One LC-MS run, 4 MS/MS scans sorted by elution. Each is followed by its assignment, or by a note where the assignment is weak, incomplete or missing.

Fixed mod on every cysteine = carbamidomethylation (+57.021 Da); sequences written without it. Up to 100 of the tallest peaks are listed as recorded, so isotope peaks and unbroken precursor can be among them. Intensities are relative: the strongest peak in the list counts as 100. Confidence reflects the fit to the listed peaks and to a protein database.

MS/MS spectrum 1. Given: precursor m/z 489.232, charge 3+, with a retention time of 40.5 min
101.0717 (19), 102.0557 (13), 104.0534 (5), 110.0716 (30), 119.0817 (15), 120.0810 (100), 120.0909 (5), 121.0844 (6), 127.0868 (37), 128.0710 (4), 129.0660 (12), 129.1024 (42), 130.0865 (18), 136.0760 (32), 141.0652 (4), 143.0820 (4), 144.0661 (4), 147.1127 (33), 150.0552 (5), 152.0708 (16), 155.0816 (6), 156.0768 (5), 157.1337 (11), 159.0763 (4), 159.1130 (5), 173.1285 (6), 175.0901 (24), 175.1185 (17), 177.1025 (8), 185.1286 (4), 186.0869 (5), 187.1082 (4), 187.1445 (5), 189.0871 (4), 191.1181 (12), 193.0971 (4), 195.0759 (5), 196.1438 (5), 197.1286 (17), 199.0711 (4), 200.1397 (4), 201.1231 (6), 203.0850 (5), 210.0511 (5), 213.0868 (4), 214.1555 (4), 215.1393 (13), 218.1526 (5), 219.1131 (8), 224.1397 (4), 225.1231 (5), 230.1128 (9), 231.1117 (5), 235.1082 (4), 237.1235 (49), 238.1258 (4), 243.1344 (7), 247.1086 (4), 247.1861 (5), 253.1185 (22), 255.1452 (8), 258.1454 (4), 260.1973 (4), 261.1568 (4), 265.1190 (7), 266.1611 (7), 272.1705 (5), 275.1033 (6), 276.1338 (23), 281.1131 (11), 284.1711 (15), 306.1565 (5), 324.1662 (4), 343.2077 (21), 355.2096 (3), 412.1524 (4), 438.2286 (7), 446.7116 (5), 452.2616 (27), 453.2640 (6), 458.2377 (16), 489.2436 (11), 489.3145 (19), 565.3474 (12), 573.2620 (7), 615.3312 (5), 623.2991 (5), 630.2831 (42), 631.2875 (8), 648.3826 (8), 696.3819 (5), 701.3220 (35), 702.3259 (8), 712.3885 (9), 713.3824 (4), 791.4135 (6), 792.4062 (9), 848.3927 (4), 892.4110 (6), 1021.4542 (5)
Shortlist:
1) AMQLESTEHYQK with an M+1 precursor [40%]
Explained peaks: 129.10 is y1-H2O, 147.11 is y1, 136.08 is imm(Y), 110.07 is imm(H), 175.09 is a2, 101.07 is imm(Q), 130.09 is y1-NH3, 102.06 is imm(E), 438.23 is y3, 573.26 is b5, 892.41 is y7, 104.05 is imm(M), 446.71 is y7^2, 623.30 is y10-NH3^2, 1021.45 is y8, 203.09 is b2, 258.15 is y2-NH3

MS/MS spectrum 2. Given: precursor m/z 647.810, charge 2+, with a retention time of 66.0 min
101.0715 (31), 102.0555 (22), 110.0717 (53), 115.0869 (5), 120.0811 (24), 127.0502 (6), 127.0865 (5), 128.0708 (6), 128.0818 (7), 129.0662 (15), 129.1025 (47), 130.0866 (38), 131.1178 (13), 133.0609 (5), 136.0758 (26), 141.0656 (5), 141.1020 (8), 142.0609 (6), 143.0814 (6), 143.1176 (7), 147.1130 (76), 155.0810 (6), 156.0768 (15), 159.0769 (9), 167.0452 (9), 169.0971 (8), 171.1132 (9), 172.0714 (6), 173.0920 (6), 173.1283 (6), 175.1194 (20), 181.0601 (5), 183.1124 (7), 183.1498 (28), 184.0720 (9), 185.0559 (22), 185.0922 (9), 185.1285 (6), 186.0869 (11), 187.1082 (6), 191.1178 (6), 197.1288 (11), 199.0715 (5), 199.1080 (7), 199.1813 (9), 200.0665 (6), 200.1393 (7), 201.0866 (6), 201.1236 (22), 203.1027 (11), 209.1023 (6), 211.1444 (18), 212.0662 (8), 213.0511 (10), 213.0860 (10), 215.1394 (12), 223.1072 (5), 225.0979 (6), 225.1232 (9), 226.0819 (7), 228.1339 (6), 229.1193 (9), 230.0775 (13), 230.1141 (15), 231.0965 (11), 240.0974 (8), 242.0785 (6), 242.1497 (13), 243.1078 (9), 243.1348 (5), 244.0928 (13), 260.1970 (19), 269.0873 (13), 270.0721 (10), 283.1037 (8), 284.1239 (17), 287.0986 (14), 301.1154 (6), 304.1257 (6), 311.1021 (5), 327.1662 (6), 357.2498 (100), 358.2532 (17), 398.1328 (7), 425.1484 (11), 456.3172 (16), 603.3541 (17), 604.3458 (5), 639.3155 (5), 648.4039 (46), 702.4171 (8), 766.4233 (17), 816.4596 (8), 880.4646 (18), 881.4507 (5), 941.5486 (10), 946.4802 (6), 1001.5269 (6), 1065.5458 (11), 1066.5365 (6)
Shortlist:
1) NN(deam)GQNYM(ox)VPIK [85%]
2) N(deam)NGQNYM(ox)VPIK [10%]
Molecular formula: C55H87N15O19S
Explained peaks for the leading candidate: 357.25 is y3, 147.11 is y1, 129.10 is y1-H2O, 130.09 is y1-NH3, 101.07 is imm(Q), 136.08 is imm(Y), 260.20 is y2, 880.46 is y7, 358.25 is y3+i, 766.42 is y6, 603.35 is y5, 456.32 is y4, 287.10 is b3, 230.08 is b2, 269.09 is b3-H2O, 425.15 is NYM(ox) internal, 1065.55 is y9, 270.07 is b3-NH3, 213.05 is b2-NH3, 702.42 is y6-CH4SO, 212.07 is b2-H2O, 816.46 is y7-CH4SO, 398.13 is b4-NH3, 301.12 is N(deam)GQ internal

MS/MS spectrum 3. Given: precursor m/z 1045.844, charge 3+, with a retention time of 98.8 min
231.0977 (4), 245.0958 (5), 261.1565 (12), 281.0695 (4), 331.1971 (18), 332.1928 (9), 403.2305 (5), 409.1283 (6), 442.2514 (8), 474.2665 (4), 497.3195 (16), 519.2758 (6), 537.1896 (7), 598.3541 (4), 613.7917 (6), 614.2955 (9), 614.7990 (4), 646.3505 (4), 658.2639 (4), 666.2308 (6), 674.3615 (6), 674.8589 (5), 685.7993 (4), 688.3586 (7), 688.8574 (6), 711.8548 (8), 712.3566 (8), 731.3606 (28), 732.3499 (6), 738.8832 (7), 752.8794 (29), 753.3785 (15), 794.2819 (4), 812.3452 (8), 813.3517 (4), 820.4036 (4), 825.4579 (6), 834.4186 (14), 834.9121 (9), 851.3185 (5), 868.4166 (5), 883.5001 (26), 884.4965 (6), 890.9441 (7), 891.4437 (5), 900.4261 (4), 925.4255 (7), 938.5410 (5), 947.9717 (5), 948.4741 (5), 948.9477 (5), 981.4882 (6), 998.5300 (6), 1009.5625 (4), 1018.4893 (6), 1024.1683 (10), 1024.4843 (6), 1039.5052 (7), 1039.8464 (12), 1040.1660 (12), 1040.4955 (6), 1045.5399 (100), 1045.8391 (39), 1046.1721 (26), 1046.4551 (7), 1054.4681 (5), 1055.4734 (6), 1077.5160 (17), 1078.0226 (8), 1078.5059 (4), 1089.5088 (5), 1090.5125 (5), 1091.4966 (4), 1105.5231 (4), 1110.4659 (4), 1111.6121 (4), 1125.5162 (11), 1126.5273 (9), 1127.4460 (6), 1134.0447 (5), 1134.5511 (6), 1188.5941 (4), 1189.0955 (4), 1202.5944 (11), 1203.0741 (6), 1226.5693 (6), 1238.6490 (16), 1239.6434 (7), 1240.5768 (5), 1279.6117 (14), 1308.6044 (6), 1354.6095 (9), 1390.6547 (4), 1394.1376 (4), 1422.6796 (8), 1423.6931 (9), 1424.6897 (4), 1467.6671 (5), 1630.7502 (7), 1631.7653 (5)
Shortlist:
1) REVVNINIANDHEYLNSGDLHPDSTPSK with an M+1 precursor [99%]
Molecular formula: C133H208N40O48; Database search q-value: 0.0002
Explained peaks: 752.88 is b13^2, 731.36 is y7, 331.20 is y3, 1077.52 is b19^2, 1238.65 is b11, 753.38 is b13^2+i, 834.42 is b14^2, 1039.85 is prec-H2O^3+i, 1202.59 is b21^2, 1354.61 is y13, 1078.02 is b19^2+i, 1630.75 is y15, 1239.64 is b11+i, 688.36 is b12^2, 890.94 is b15^2, 1039.51 is prec-H2O^3, 1134.55 is b20^2+i, 519.28 is y5, 1308.60 is b23^2, 981.49 is y9, 825.46 is b7, 688.86 is b12^2+i, 1054.47 is y19-H2O^2, 938.54 is b8, 1240.58 is y12, 948.47 is b16^2+i, 948.95 is y17^2, 891.44 is b15^2+i, 1631.77 is y15+i, 947.97 is b16^2, 868.42 is y8, 1134.04 is b20^2, 1009.56 is b9, 1394.14 is b25-NH3^2, 1078.51 is y10-H2O

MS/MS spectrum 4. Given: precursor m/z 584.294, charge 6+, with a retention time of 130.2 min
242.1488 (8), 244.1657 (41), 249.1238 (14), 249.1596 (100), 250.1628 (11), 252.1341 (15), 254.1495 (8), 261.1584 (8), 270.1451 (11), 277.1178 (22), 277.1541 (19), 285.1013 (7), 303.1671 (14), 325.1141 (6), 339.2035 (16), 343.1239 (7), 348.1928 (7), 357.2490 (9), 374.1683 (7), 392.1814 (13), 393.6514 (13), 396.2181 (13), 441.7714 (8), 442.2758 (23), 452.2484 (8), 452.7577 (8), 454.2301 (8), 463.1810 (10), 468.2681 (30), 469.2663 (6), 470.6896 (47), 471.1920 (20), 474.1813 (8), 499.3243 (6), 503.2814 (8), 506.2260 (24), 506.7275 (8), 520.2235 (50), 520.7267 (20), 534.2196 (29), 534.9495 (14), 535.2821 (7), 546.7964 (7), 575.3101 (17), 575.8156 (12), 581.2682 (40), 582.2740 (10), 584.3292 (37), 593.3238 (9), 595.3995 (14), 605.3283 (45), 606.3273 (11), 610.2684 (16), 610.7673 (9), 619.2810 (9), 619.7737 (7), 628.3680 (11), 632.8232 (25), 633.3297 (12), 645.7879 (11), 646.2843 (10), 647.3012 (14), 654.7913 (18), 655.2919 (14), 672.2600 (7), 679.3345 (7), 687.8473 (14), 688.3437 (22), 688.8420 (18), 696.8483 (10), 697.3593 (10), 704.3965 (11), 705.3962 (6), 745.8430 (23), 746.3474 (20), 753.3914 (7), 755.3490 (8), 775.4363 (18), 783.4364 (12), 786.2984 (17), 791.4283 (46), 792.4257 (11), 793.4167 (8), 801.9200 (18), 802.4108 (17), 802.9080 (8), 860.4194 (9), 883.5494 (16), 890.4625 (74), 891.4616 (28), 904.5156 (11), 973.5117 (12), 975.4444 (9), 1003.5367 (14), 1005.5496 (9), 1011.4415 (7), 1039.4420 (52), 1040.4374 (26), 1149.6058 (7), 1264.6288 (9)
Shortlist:
1) M(ox)HSYHNPGVPTALSIFEPLQDGSTISVHGHVR with an M+1 precursor [90%]
2) MH(ox)SYHNPGVPTALSIFEPLQDGSTISVHGHVR with an M+1 precursor [10%]
Molecular formula: C154H235N45O47S; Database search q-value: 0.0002
Explained peaks for the leading candidate: 1039.44 is b9, 520.22 is b9^2, 470.69 is b8^2, 791.43 is y7, 605.33 is y5, 468.27 is y4, 1040.44 is b9+i, 632.82 is y12^2, 745.84 is b14-H2O^2, 277.12 is FE internal, 688.34 is y13-NH3^2, 746.35 is b14-H2O^2+i, 520.73 is b9^2+i, 471.19 is b8^2+i, 801.92 is y15^2, 654.79 is b12^2, 688.84 is y13-NH3^2+i, 575.31 is y11^2, 786.30 is b6, 610.27 is b11-H2O^2, 339.20 is PLQ internal, 252.13 is PTA-H2O internal, 655.29 is b12^2+i, 534.95 is y15^3, 303.17 is y5^2, 249.12 is FE-CO internal, 687.85 is y13-H2O^2, 393.65 is b6^2, 396.22 is y7^2, 633.33 is y12^2+i, 575.82 is y11^2+i, 704.40 is y6, 270.15 is PTA internal, 645.79 is b12-H2O^2, 792.43 is y7+i, 606.33 is y5+i, 904.52 is y8, 646.28 is b12-H2O^2+i, 696.85 is y13^2, 610.77 is b11-H2O^2+i, 1005.55 is y9, 1264.63 is y12, 619.28 is b11^2, 975.44 is b9-CH4SO, 793.42 is y15-NH3^2, 254.15 is PGV internal, 452.25 is PGVPT internal, 261.16 is IF internal, 242.15 is LQ internal, 503.28 is y9^2, 452.76 is y8^2, 454.23 is PLQD internal, 753.39 is y14^2, 672.26 is b5, 535.28 is y15^3+i, 285.10 is b2, 348.19 is SIF internal, 1011.44 is a9, 374.17 is FEP internal, 1149.61 is y11, 546.80 is y10^2, 705.40 is y6+i

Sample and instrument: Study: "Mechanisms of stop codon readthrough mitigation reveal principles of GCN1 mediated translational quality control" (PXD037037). Species listed for the study: Caenorhabditis elegans and Homo sapiens. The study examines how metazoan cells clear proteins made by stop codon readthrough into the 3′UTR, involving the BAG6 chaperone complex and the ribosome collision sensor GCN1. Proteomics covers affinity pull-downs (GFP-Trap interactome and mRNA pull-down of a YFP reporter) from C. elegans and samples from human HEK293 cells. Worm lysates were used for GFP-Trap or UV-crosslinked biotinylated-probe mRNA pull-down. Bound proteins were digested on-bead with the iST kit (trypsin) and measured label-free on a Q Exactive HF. The peptides come from proteins digested with trypsin. Precursors were fragmented using HCD; instrument: Q Exactive HF.